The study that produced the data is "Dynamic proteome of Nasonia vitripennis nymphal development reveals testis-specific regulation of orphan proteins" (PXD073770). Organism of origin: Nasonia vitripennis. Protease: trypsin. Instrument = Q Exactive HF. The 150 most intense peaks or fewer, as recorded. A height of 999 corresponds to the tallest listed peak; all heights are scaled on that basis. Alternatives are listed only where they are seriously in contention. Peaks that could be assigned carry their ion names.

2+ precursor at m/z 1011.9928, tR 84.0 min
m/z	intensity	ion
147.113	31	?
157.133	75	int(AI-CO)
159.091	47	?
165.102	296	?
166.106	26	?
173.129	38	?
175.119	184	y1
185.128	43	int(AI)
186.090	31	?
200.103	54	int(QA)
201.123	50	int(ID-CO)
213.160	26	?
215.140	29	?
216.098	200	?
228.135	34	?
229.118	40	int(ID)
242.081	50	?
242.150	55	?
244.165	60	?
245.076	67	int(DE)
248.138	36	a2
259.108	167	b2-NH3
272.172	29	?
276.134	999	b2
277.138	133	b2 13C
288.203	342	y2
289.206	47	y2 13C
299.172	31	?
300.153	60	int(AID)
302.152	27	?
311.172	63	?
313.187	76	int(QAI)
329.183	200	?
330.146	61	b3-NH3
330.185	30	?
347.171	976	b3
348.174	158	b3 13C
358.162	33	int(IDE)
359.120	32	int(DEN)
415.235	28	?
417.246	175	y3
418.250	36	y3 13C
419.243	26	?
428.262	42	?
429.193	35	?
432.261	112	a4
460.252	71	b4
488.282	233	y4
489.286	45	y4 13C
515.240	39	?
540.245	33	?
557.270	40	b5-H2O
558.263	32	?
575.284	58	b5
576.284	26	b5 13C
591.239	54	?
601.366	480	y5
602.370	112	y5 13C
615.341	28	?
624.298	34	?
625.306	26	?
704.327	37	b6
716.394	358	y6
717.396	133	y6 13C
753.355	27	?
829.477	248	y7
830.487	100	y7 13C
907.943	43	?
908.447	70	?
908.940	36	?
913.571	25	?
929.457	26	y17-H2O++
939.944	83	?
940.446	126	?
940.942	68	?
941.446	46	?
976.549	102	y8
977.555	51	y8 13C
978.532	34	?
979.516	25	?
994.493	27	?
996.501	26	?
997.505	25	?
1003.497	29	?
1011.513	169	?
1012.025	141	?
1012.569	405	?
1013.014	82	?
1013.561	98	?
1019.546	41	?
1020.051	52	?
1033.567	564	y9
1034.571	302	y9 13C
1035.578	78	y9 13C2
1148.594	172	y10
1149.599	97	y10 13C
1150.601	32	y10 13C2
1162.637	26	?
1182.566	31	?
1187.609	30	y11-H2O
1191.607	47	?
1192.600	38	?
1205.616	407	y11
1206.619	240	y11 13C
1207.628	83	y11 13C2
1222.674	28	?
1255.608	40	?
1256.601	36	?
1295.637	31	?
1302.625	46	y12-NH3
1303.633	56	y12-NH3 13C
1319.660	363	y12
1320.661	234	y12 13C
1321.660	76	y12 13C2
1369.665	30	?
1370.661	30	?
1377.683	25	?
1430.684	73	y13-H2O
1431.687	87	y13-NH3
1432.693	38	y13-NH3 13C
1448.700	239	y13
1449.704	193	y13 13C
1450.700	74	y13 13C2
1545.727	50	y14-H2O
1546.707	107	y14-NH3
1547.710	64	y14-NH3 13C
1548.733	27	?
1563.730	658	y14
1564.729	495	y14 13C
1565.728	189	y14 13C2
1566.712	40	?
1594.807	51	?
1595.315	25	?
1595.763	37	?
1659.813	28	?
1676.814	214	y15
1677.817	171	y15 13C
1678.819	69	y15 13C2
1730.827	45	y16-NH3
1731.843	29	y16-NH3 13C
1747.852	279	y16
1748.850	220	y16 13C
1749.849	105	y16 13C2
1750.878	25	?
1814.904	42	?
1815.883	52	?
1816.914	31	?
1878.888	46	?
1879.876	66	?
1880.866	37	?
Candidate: FQAIDENGDGFIDLAELR 0.99
Formula: C89H135N23O31; Precursor error: +0.8 ppm; Matched intensity: 74%; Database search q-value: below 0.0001; Protein: Plastin-2 (A0A7M7H9A6); Order not shown by the fragments: F1-Q2